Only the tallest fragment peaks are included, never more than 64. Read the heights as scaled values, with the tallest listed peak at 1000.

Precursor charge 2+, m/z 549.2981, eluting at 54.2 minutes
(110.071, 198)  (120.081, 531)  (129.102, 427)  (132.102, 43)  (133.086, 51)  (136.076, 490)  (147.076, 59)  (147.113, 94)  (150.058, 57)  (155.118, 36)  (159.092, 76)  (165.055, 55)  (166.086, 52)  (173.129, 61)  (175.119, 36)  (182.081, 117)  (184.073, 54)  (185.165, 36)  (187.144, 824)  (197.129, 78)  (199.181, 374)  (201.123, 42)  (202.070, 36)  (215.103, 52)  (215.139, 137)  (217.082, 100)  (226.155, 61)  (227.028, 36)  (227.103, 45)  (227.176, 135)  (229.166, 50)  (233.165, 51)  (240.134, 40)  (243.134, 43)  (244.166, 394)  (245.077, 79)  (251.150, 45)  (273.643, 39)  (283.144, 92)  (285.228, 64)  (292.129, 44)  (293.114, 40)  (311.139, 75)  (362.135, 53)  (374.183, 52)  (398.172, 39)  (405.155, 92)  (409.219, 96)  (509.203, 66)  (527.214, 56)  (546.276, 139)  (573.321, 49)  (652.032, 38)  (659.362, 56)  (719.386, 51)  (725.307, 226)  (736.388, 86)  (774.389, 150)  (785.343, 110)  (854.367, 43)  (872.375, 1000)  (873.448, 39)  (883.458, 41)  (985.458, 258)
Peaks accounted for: 187.144 (a2) | 120.081 (imm(F)) | 136.076 (imm(Y)) | 129.102 (y1-18) | 244.166 (y2) | 215.139 (b2) | 147.113 (y1) | 736.388 (y6) | 197.129 (b2-18) | 226.155 (y2-18) | 527.214 (internal-FYSE) | 573.321 (y5) | 883.458 (y7) | 398.172 (internal-FYS)
Proposed sequence: TLFYSEIPK, 99%
Elemental formula: C53H80N10O15 | Error: +1.1 ppm | Intensity explained: 40% | From protein: Dipeptidyl peptidase 8 (DPP8, Q6V1X1) | Residues: 112-120 | Taxon: Homo sapiens | Observed mass: 1096.582 Da

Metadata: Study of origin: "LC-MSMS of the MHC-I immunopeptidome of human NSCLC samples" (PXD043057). The sample was prepared from Homo sapiens. The sample: material: lung tumor tissue; clinical group: non-small cell lung carcinoma; extract: MHC class I immunoprecipitation (W6/32), eluted peptides. Sample preparation did not include digestion with a protease. Spectra from orbitrap.